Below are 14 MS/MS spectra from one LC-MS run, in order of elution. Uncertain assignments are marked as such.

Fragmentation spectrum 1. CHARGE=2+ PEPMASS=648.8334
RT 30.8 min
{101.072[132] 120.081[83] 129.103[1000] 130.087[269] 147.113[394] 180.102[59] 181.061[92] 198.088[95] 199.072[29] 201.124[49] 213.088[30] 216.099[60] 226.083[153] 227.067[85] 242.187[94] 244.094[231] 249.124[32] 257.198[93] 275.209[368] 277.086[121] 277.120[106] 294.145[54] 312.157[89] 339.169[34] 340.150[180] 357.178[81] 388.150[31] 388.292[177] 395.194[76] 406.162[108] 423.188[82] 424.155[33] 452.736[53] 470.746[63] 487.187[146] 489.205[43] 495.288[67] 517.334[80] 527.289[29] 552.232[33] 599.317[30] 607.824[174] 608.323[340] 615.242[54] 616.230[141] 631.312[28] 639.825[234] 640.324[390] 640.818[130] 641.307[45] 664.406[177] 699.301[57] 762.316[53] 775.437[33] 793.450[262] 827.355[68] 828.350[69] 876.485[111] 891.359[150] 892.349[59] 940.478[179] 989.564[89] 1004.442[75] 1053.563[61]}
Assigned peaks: y1 +K (147.113), y2 +K (275.209), y3 +I (388.292), y4 +E (517.334), y5 +F (664.406), y6 +E (793.450), y7 +M(ox) (940.478), y7²⁺ (470.746), y8 +L (1053.563), y8²⁺ (527.289), b2 +QD (244.094), b3 +L (357.178), y1-H2O (129.103), y1-NH3 (130.087), y2-H2O (257.198), y6-H2O (775.437), y7-CH4SO (876.485), y8-CH4SO (989.564), y8-CH4SO²⁺ (495.288), b2-H2O (226.083), b2-NH3 (227.067), b3-H2O (339.169), b3-NH3 (340.150), b4-NH3 (487.187), b5-H2O (615.242), b5-NH3 (616.230), b6-H2O (762.316), b7-H2O (891.359), b7-NH3 (892.349), b8-H2O (1004.442), a1 (101.072), a2 (216.099), prec-H2O²⁺ (639.825), prec-NH3²⁺ (640.324), int. IK (242.187), int. EF-CO (249.124), int. M(ox)E (277.086), int. EF (277.120), int. EFE-H2O (388.150), int. EFE (406.162), int. M(ox)EF (424.155), Imm-F (120.081)
Candidates, best first:
  QDLM(ox)EFEIKK 99%
Formula: C57H93N13O19S
Neutral mass: 1295.652 Da

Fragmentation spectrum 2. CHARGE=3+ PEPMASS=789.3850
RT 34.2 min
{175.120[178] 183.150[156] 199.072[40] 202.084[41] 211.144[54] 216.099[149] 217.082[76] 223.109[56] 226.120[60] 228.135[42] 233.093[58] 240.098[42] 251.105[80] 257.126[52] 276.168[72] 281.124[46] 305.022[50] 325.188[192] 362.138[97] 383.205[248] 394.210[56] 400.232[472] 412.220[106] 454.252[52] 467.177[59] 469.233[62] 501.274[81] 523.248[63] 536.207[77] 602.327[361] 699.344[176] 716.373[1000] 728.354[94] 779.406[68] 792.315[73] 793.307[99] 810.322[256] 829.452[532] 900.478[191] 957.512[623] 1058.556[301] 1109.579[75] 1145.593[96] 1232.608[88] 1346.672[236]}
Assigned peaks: y1 +R (175.120), y3 +PQ (400.232), y4 +T (501.274), y5 +T (602.327), y6 +N (716.373), y7 +I (829.452), y8 +A (900.478), y9 +G (957.512), y10 +T (1058.556), y11 +S (1145.593), y12 +S (1232.608), y13 +N (1346.672), b2 +YS (251.105), b4 +ES (467.177), b7 +SQQ (810.322), y3-NH3 (383.205), y6-NH3 (699.344), b2-H2O (233.093), b3-H2O (362.138), b5-H2O (536.207), b7-H2O (792.315), b7-NH3 (793.307), a2 (223.109), int. PL-CO (183.150), int. SE-H2O (199.072), int. NS (202.084), int. PL (211.144), int. SQ (216.099), int. SE (217.082), int. QP (226.120), int. LN (228.135), int. QQ (257.126), int. PLN (325.188), int. PLNS (412.220)
Candidates, best first:
  YSESSQQPLNSSTGAINTTPQR 99%
Formula: C97H156N30O39
Neutral mass: 2365.133 Da

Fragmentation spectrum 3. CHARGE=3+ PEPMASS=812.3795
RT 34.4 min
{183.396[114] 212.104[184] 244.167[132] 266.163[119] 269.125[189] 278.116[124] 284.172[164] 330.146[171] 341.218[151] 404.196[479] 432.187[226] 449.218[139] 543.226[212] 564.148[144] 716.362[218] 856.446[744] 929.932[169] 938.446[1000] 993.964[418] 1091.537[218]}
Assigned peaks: y2 +HK (284.172), y7 (856.446), y17²⁺ (938.446), b3 +GPN (269.125), b4 +Y (432.187), y2-H2O (266.163), y17-NH3²⁺ (929.932), y18-NH3²⁺ (993.964), b5-NH3 (543.226), a4 (404.196), int. PN (212.104), int. NY (278.116)
Candidates, best first:
  GPNYQPNSFGGPEPHPEFAQHK 60%
Neutral mass: 2434.117 Da

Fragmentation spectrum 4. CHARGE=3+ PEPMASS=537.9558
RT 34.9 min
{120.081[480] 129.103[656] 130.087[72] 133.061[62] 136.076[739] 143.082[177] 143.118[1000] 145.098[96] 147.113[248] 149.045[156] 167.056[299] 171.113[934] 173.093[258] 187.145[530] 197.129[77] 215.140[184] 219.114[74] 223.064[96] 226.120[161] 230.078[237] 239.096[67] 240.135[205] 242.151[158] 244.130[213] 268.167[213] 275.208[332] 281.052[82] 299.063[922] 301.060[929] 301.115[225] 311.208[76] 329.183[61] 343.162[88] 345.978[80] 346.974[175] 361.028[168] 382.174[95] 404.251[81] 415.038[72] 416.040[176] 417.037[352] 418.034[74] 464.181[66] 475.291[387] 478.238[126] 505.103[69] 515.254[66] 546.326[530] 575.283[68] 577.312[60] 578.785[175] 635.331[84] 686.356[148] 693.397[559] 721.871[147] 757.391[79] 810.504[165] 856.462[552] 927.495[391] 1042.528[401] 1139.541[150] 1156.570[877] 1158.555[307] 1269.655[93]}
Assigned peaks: y1 +K (147.113), y2 +K (275.208), y3 +E (404.251), y4 +A (475.291), y5 +A (546.326), y6 +F (693.397), y7 +Y (856.462), y8 +A (927.495), y9 +D (1042.528), y10 +N (1156.570), y10²⁺ (578.785), y11 +I (1269.655), y11²⁺ (635.331), b2 +VA (171.113), b3 +A (242.151), y1-H2O (129.103), y1-NH3 (130.087), y10-NH3 (1139.541), a2 (143.118), int. AA (143.082), int. AT-CO (145.098), int. AT (173.093), int. TI-CO (187.145), int. TI-H2O (197.129), int. TI (215.140), int. FA (219.114), int. AAT-H2O (226.120), int. ND (230.078), int. AAT (244.130), int. NDA (301.115), int. TIN (329.183), int. IND (343.162), int. NDAY (464.181), Imm-F (120.081), Imm-Y (136.076)
Candidates, best first:
  VAATINDAYFAAEKK 99%
Formula: C73H114N18O23
Neutral mass: 1610.846 Da

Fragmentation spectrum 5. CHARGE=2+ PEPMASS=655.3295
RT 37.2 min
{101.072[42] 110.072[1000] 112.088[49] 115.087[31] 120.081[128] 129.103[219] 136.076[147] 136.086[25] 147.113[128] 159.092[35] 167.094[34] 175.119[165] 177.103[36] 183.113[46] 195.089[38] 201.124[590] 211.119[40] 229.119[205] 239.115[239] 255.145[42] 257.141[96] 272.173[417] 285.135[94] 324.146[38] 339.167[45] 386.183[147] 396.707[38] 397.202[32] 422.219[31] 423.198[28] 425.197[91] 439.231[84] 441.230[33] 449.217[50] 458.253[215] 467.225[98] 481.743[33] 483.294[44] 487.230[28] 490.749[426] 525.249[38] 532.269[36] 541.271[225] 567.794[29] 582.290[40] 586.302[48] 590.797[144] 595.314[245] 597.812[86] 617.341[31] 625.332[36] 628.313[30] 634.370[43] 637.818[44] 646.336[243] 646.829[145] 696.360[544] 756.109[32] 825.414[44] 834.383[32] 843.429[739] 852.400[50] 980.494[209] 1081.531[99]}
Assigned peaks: y1 +R (175.119), y2 +P (272.173), y3 +W (458.253), y4 +H (595.314), y5 +T (696.360), y6 +F (843.429), y6²⁺ (422.219), y7 +H (980.494), y7²⁺ (490.749), y8 +T (1081.531), y8²⁺ (541.271), y9²⁺ +L (597.812), b2 +DL (229.119), b4 +TH (467.225), b7 +FTH (852.400), y2-NH3 (255.145), y3-NH3 (441.230), y6-H2O (825.414), y7-H2O²⁺ (481.743), y8-H2O²⁺ (532.269), b4-H2O (449.217), b7-H2O (834.383), a2 (201.124), a4 (439.231), int. TH-CO (211.119), int. TH (239.115), int. HF-CO (257.141), int. HF (285.135), int. HW (324.146), int. THF (386.183), int. THW (425.197), int. THFT (487.230), Imm-H (110.072), Imm-R-NH3 (112.088), Imm-F (120.081), Imm-W (159.092)
Candidates, best first:
  DLTHFTHWPR 99%
Formula: C61H84N18O15
Neutral mass: 1308.644 Da

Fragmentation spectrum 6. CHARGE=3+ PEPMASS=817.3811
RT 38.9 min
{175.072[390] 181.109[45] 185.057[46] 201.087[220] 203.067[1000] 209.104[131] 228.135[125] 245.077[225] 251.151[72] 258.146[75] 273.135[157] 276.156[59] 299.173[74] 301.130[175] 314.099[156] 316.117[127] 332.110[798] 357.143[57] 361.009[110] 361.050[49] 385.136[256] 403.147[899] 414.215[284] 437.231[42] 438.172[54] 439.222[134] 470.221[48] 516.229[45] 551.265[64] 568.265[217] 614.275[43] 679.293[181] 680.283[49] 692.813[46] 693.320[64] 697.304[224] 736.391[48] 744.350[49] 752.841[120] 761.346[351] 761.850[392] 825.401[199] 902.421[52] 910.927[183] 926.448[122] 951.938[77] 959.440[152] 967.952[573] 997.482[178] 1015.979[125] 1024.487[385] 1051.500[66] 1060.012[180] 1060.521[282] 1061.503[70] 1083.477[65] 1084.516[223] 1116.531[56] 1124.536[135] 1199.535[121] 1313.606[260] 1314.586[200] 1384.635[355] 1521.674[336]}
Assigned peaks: y2 +EK (276.156), y3 +Y (439.222), y4 +E (568.265), y5 +E (697.304), y6 +K (825.401), y7 +T (926.448), y8 +A (997.482), y9 +S (1084.516), y10 +D (1199.535), y11 +N (1313.606), y12 +A (1384.635), y12²⁺ (692.813), y13 +H (1521.674), y13²⁺ (761.346), y15²⁺ +WL (910.927), y16²⁺ +N (967.952), y17²⁺ +I (1024.487), y18²⁺ +A (1060.012), y19²⁺ +E (1124.536), b2 +SD (203.067), b3 +E (332.110), b4 +A (403.147), b5 +I (516.229), y2-H2O (258.146), y5-H2O (679.293), y5-NH3 (680.283), y13-NH3²⁺ (752.841), y15-NH3²⁺ (902.421), y16-NH3²⁺ (959.440), y17-NH3²⁺ (1015.979), y18-NH3²⁺ (1051.500), b2-H2O (185.057), b3-H2O (314.099), b4-H2O (385.136), a2 (175.072), int. HA-CO (181.109), int. EA (201.087), int. HA (209.104), int. IN (228.135), int. DE (245.077), int. LH (251.151), int. NW-CO (273.135), int. AIN (299.173), int. NW (301.130), int. DEA (316.117), int. INW (414.215), int. WLH (437.231), int. HAND (438.172), y12²⁺ M+1 (693.320), y13²⁺ M+1 (761.850), y18²⁺ M+1 (1060.521)
Candidates, best first:
  SDEAINWLHANDSATKEEYEK 99%
Formula: C105H156N28O40
Neutral mass: 2449.121 Da

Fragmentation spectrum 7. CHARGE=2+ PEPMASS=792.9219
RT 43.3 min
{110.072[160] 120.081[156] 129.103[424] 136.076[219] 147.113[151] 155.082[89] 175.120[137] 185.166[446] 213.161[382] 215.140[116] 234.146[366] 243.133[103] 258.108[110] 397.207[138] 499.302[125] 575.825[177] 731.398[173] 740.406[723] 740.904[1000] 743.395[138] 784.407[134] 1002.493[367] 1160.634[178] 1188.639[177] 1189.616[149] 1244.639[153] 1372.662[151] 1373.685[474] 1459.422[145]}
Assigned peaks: y1 +K (147.113), y2 +S (234.146), y3 +Y (397.207), y11 (1372.662), y12²⁺ +L (743.395), b2 +VL (213.161), b10 (1188.639), y1-H2O (129.103), a2 (185.166), a10 (1160.634), prec-NH3²⁺ (784.407), Imm-Y (136.076)
Candidates, best first:
  VLENKEKYSPYSK 90%
Formula: C72H113N17O23
Neutral mass: 1583.829 Da

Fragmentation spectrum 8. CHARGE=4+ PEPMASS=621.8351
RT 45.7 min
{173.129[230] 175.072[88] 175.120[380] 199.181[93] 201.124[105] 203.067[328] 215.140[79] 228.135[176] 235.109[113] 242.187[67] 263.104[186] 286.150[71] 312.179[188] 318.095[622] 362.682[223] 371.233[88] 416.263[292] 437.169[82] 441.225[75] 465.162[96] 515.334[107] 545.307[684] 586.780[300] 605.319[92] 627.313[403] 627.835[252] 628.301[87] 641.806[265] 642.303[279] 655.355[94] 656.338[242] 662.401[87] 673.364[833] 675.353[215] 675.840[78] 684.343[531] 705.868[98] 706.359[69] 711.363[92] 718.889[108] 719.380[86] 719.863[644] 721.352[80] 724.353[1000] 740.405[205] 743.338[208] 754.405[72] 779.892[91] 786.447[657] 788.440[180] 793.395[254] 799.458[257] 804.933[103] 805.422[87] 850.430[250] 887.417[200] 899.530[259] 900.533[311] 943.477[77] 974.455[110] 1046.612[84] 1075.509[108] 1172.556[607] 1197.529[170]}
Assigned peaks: y1 +R (175.120), y3 +IQ (416.263), y4 +E (545.307), y5 +Q (673.364), y6 +L (786.447), y7 +L (899.530), y8 +F (1046.612), b2 +IK (242.187), b3 +E (371.233), b11²⁺ (627.313), b12²⁺ +N (684.343), b13²⁺ +A (719.863), b14²⁺ +F (793.395), y2-NH3 (286.150), y5-H2O (655.355), y5-NH3 (656.338)
Candidates, best first:
  IKESMVAHQTQNAFLLQEIQR 99%
Formula: C108H178N32O33S
Neutral mass: 2483.311 Da

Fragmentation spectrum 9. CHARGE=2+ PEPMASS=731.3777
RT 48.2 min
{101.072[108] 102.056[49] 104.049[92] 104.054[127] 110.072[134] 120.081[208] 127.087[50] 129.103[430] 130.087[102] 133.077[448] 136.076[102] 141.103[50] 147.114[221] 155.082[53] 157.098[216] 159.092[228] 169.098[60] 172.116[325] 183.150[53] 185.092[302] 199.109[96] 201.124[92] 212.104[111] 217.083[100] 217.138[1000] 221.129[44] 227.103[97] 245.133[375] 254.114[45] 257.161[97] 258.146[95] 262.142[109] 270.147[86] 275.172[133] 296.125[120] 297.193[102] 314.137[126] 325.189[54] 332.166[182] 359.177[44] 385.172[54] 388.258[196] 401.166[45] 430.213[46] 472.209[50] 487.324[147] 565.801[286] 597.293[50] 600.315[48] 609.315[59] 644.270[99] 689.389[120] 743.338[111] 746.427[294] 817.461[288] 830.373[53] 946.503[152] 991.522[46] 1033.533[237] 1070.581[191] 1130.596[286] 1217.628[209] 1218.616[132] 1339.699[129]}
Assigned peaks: y1 +K (147.114), y2 +Q (275.172), y3 +L (388.258), y4 +V (487.324), y7 +GAM (746.427), y8 +A (817.461), y9 +E (946.503), y10 +S (1033.533), y11 +P (1130.596), y11²⁺ (565.801), y12 +S (1217.628), y12²⁺ (609.315), b2 +MI (245.133), b3 +S (332.166), y1-H2O (129.103), y1-NH3 (130.087), y2-H2O (257.161), y2-NH3 (258.146), y12-H2O²⁺ (600.315), a2 (217.138), int. SP-CO (157.098), int. SP (185.092), int. IS (201.124), int. SE (217.083), int. PSE-H2O (296.125), int. PSE (314.137), int. GAMV (359.177), int. PSEA (385.172), int. SPSE (401.166), Imm-Q (101.072), Imm-E (102.056), Imm-M (104.054)
Candidates, best first:
  MISPSEAGAMVLQK 99%
Formula: C62H108N16O20S2
Neutral mass: 1460.741 Da

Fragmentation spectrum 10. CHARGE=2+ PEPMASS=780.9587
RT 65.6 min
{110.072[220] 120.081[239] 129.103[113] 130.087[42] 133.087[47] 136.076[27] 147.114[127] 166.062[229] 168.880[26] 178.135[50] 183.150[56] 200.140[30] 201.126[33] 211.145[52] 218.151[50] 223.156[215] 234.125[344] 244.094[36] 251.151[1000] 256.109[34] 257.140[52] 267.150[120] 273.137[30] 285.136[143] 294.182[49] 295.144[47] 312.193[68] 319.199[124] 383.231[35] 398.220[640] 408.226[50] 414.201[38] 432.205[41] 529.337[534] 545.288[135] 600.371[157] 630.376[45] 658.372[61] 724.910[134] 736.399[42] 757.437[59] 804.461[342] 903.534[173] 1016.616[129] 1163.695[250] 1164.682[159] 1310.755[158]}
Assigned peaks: y1 +K (147.114), y2 +A (218.151), y3 +T (319.199), y5 +PL (529.337), y6 +A (600.371), y8 +GF (804.461), y9 +V (903.534), y10 +L (1016.616), y11 +F (1163.695), y12 +F (1310.755), b2 +LH (251.151), b3 +F (398.220), b4 +F (545.288), b5 +L (658.372), b6 +V (757.437), y1-H2O (129.103), y1-NH3 (130.087), y2-H2O (200.140), y2-NH3 (201.126), a2 (223.156), a5 (630.376), int. PL-CO (183.150), int. PL (211.145), int. HF-CO (257.140), int. FF-CO (267.150), int. HF (285.136), int. PLT-H2O (294.182), int. FF (295.144), int. PLT (312.193), int. APLT (383.231), int. FFL (408.226), int. HFF (432.205), Imm-H (110.072), Imm-F (120.081)
Candidates, best first:
  LHFFLVGFAPLTAK 99%
Formula: C79H117N17O16
Neutral mass: 1559.903 Da

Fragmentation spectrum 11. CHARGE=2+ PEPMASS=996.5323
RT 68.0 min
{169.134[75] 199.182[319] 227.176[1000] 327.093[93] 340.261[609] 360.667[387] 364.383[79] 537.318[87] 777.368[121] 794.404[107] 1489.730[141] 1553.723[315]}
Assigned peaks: y7 (794.404), y14 (1553.723), y14²⁺ (777.368), b2 +LL (227.176), b3 +L (340.261), y14-CH4SO (1489.730), a2 (199.182)
Candidates, best first:
  LLLVPVDSDM(ox)VTIDNFGK 60%
Neutral mass: 1991.050 Da

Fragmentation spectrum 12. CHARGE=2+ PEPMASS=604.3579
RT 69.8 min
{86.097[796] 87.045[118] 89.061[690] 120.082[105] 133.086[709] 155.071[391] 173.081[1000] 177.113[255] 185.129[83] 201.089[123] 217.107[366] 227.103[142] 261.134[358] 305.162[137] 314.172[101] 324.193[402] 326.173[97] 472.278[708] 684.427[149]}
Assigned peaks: y4 (472.278), y6 +IV (684.427), b3 +(pyro)-QVL (324.193), int. LAE (314.172), int. VPE (326.173), Imm-L/I (86.097)
Candidates, best first:
  (pyro)-QVLAEIVPEVK 90%
Formula: C56H94N12O17
Neutral mass: 1206.701 Da

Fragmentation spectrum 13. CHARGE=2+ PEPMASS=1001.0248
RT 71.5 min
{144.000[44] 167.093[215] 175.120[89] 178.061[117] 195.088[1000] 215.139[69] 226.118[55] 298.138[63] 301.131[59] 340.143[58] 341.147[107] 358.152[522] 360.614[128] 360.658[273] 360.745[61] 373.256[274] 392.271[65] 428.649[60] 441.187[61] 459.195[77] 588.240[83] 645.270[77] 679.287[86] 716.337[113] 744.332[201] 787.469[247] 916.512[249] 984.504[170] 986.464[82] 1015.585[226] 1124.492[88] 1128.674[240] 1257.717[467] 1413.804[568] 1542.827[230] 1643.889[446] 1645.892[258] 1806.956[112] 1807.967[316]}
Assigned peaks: y1 +R (175.120), y3 +VV (373.256), y7 (787.469), y8 +E (916.512), y9 +V (1015.585), y10 +L (1128.674), y11 +E (1257.717), y13 +GV (1413.804), y14 +E (1542.827), y15 +T (1643.889), y16 +Y (1806.956), b2 +GH (195.088), b3 +Y (358.152), b4 +T (459.195), b5 +E (588.240), b6 +G (645.270), b7 +V (744.332), b9 +EL (986.464), b3-H2O (340.143), b4-H2O (441.187), a2 (167.093), a7 (716.337), int. HY (301.131)
Candidates, best first:
  GHYTEGVELVESVLDVVR 99%
Formula: C88H141N23O30
Neutral mass: 2000.035 Da

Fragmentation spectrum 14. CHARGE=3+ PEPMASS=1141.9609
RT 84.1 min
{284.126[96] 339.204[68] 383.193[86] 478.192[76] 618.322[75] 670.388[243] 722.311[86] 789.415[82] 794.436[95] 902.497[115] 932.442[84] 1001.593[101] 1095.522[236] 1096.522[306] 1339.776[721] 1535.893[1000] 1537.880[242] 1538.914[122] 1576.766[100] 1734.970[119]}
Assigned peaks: y7 (789.415), y8 +I (902.497), y9 +V (1001.593), y12 +PLQ (1339.776), y12²⁺ (670.388), y14 +PV (1535.893), y16 +AQ (1734.970), b4 (478.192), b6 +PF (722.311), b8 +PL (932.442), b9 +Y (1095.522), b14 (1576.766), int. PGE (284.126), int. PLQ (339.204), int. PGEV (383.193), b9 M+1 (1096.522)
Candidates, best first:
  FSQDPFPLYPGEVVIAQPVPLQVIQTNSALR 90%
Formula: C159H247N39O45
Neutral mass: 3422.861 Da

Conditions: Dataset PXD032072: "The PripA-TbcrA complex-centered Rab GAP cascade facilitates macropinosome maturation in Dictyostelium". Sample organism: Dictyostelium discoideum. Cleavage enzyme: trypsin. Mass spectrometer Q Exactive, fragmentation HCD.